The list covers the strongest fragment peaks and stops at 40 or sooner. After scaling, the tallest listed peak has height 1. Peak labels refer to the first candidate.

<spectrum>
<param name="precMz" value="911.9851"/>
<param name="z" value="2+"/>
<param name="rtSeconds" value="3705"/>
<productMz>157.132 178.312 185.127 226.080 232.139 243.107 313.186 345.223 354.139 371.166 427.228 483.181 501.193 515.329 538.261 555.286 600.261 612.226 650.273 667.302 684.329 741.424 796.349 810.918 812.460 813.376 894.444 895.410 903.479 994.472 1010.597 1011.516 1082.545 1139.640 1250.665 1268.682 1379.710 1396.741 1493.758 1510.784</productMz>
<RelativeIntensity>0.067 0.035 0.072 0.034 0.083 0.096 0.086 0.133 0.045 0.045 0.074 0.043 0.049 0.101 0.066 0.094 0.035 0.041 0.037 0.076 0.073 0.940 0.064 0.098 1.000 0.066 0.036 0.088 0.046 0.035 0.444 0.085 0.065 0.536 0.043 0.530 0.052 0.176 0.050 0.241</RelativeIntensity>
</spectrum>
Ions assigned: 157.132 (a2), 185.127 (b2), 232.139 (y2), 243.107 (int QN), 313.186 (b3), 345.223 (y3), 371.166 (int QNQ), 427.228 (b4), 501.193 (int NQEE), 515.329 (y5), 538.261 (b5-NH3), 555.286 (b5), 667.302 (b6-NH3), 684.329 (b6), 741.424 (y7), 796.349 (b7-NH3), 810.918 (y15-H2O++), 812.460 (y8), 813.376 (b7), 895.410 (b8-NH3), 903.479 (p-NH3++), 1010.597 (y10), 1011.516 (b9), 1082.545 (b10), 1139.640 (y11), 1250.665 (y12-H2O), 1268.682 (y12), 1379.710 (y13-NH3), 1396.741 (y13), 1493.758 (y14-NH3), 1510.784 (y14)
What it could be:
1. ALQNQEEVVAPEAVLGR (99%)
Chemical formula: C78H131N23O27
Theoretical neutral mass: 1821.9585 Da
Precursor error: -1.6 ppm
Matched intensity: 94%
Order not fixed by the main ion series: A1-L2, P11-E12, A13-V14, G16-R17

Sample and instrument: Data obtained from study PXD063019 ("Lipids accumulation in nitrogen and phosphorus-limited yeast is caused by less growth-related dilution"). Species in the dataset: Yarrowia lipolytica and Rhodotorula toruloides. Sample conditions: strain: IFO0880; material: cells; method: label-free data-dependent acquisition, Orbitrap Fusion Lumos. Protease for the digest: trypsin. Fragmentation technique: HCD.